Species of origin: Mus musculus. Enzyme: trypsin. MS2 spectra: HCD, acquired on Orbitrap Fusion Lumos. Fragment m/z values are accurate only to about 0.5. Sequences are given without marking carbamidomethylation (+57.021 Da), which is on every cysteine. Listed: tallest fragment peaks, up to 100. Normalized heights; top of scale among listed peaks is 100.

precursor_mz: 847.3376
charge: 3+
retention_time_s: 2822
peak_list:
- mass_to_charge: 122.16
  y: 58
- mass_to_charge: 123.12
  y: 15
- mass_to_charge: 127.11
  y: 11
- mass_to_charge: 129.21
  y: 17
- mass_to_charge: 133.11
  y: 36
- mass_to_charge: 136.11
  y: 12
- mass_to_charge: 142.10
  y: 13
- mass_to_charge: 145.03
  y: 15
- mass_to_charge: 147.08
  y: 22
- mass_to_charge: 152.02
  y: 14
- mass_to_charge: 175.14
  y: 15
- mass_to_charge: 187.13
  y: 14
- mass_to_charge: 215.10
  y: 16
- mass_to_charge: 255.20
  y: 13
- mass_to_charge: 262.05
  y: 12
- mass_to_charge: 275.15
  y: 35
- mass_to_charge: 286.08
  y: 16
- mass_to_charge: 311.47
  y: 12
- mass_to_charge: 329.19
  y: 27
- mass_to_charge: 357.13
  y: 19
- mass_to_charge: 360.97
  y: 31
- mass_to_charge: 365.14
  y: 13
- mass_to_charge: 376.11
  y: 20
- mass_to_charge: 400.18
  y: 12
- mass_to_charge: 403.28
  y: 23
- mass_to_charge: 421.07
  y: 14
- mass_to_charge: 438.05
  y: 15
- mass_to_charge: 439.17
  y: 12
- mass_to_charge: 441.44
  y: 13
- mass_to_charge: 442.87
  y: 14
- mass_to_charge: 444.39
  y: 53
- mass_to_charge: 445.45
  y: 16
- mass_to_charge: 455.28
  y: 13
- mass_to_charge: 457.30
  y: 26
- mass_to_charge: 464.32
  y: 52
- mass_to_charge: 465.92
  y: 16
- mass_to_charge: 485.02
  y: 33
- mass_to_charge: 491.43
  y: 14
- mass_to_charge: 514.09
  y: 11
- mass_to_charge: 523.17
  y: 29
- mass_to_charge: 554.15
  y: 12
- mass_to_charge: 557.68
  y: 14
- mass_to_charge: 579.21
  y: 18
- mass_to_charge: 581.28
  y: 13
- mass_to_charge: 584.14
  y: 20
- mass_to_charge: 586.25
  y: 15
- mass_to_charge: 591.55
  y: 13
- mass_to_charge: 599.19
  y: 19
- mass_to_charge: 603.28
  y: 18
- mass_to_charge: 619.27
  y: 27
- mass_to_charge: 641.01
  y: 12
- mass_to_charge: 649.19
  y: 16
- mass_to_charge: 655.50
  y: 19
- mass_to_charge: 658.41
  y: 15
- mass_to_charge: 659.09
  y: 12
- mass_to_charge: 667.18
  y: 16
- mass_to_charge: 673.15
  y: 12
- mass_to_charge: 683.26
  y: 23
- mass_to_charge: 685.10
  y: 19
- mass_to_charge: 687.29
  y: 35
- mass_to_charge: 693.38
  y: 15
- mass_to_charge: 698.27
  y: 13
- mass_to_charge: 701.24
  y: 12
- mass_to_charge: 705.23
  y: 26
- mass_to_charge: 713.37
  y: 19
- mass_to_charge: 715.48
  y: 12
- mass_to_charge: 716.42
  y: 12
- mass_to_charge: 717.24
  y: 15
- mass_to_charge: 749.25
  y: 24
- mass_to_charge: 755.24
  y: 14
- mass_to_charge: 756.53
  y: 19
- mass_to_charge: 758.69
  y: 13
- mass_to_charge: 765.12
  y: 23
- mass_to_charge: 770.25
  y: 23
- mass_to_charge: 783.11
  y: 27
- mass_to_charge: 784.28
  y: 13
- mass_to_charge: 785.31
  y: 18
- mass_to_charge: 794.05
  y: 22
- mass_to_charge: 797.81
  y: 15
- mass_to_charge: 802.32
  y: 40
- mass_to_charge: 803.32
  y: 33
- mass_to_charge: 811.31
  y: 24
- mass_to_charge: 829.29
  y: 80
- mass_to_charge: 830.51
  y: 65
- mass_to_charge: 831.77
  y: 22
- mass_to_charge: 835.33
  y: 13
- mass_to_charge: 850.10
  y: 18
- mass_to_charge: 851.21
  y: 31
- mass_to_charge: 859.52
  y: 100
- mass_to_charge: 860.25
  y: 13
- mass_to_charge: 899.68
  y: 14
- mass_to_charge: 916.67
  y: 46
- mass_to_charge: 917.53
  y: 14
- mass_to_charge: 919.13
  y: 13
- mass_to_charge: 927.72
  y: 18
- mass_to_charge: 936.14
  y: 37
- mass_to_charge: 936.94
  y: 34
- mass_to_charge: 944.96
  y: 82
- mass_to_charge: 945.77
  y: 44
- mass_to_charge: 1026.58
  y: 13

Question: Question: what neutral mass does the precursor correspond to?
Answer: The calculation (m/z − 1.00728) × 3 returns 2538.991 Da.

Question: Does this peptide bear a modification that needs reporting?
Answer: No modification to report.

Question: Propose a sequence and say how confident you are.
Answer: LTCNYGNGGCQHTCDDTEQGPR
Confidence: very strong, 99%

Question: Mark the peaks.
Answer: {"175.14": "y1 +R", "329.19": "y3 +GP", "457.30": "y4 +Q", "586.25": "y5 +E", "687.29": "y6 +T", "802.32": "y7 +D", "658.41": "y11++", "859.52": "y15++", "916.67": "y16++ +N", "944.96": "y17++ +G", "1026.58": "y18++ +Y", "215.10": "b2 +LT", "785.31": "y7-NH3", "357.13": "b3-H2O", "187.13": "a2", "136.11": "imm. Y"}

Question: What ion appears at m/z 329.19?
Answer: The ion y3 accounts for m/z 329.19: the last 3 residues (GPR), charge 1+.

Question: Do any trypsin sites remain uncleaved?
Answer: No missed sites.